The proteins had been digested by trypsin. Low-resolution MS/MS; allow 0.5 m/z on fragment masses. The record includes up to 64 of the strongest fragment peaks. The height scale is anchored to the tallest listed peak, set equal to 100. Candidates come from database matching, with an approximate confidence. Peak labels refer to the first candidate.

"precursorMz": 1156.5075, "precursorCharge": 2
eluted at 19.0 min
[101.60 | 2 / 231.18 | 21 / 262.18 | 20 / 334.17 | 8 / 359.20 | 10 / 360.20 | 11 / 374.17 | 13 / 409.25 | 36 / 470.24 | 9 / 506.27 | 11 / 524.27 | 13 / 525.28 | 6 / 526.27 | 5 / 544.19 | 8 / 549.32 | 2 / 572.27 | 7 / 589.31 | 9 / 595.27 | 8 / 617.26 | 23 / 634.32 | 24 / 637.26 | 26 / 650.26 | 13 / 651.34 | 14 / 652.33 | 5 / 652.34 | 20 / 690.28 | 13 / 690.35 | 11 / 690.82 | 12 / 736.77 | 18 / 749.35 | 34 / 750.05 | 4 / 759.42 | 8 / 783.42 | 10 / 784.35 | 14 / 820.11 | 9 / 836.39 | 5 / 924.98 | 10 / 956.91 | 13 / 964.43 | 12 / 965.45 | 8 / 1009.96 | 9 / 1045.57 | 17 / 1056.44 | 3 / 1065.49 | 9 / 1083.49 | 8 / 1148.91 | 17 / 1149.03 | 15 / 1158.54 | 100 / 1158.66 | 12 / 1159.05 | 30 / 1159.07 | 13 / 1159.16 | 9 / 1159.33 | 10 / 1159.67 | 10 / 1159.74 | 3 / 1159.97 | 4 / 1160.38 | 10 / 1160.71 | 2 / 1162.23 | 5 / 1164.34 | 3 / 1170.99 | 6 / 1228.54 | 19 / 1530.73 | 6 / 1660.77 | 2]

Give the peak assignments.
y2 +DK: 262.18
y3 +F: 409.25
y4 +D: 524.27
y5 +Q: 652.34
y6 +M: 783.42
b3 +KDD: 359.20
b4 +F: 506.27
b5 +Q: 634.32
b6 +D: 749.35
b7 +S: 836.39
b8 +Q: 964.43
b9 +T: 1065.49
b10 +Y: 1228.54
b5-NH3: 617.26
y4 13C: 525.28
b8 13C: 965.45

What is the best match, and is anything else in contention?
KDDFQDSQTYSTIMQDFDK (99%)

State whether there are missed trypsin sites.
Yes, 1: after K1.

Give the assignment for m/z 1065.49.
The ion observed at m/z 1065.49 is b9. It represents the first 9 residues (KDDFQDSQT), charge 1+.

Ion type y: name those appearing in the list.
y2, y3, y4, y5 and y6.